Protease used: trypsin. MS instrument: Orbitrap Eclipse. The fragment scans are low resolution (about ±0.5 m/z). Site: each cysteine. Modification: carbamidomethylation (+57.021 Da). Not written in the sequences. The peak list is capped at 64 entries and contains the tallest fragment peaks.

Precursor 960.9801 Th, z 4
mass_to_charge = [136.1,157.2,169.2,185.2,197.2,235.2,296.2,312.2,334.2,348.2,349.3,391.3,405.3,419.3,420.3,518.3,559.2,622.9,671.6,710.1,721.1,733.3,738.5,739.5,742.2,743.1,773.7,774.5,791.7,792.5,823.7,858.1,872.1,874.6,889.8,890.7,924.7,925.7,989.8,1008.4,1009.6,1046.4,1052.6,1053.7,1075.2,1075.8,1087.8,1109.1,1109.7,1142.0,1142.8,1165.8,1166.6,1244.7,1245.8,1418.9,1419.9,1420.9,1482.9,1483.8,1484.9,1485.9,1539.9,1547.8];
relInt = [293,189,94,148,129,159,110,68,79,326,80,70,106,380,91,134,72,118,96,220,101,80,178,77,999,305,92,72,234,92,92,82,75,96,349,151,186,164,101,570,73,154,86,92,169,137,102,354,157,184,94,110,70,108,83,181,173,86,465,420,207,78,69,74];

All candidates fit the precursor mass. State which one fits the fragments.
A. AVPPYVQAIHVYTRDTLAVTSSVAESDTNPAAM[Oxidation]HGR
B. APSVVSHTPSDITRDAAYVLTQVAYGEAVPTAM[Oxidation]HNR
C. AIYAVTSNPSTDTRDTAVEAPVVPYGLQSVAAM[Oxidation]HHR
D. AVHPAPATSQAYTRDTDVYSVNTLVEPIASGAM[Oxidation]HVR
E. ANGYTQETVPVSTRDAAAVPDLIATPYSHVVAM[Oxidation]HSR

C - AIYAVTSNPSTDTRDTAVEAPVVPYGLQSVAAM[Oxidation]HHR. How many b and y ions does each candidate match? 7 for A, 3 for B, 19 for C, 4 for D and 3 for E.

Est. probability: 99%
Ion assignments:
  136.1 imm. Y
  185.2 b2
  312.2 y2
  334.2 y5²⁺
  348.2 b3
  391.3 a4
  419.3 b4
  420.3 b4 isotope
  518.3 b5
  738.5 y6
  742.2 y13²⁺
  791.7 y14²⁺
  889.8 y16²⁺
  924.7 y8
  989.8 y18²⁺
  1052.6 y9
  1087.8 b11-H2O
  1142.0 y32³⁺
  1165.8 y10
  1166.6 y10 isotope
  1482.9 y13
  1483.8 y13 isotope